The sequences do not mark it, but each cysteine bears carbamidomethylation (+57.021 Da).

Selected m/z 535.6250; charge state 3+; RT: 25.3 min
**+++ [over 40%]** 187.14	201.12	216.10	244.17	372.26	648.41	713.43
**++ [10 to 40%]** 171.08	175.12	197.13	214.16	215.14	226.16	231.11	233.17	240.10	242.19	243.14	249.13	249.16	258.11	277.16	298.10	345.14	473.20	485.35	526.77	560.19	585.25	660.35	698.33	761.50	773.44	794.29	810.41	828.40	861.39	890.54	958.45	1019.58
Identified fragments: 244.17 y2+ +PK; 372.26 y3+ +K; 485.35 y4+ +L; 648.41 y5+ +Y; 761.50 y6+ +I; 890.54 y7+ +E; 1019.58 y8+ +E; 216.10 b2+ +TN; 345.14 b3+ +E; 473.20 b4+ +Q; 226.16 y2-H2O+
First choice: TNEQIEEIYLKPK 0.99
Mods: none | Formula: C72H117N17O24 | Intensity explained: 33% | Bonds covered: 10 of 12 | Neutral mass: 1603.853 Da

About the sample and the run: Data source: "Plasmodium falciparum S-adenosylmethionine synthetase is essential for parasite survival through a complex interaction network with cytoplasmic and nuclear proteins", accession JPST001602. Sample conditions: organism: Plasmodium falciparum; strain: NF54; extract: streptavidin pull-down of biotinylated proteins; method: nanoLC-MS/MS Orbitrap Exploris 480 DDA positive mode. Digestion enzyme: trypsin. The data were collected using HCD fragmentation.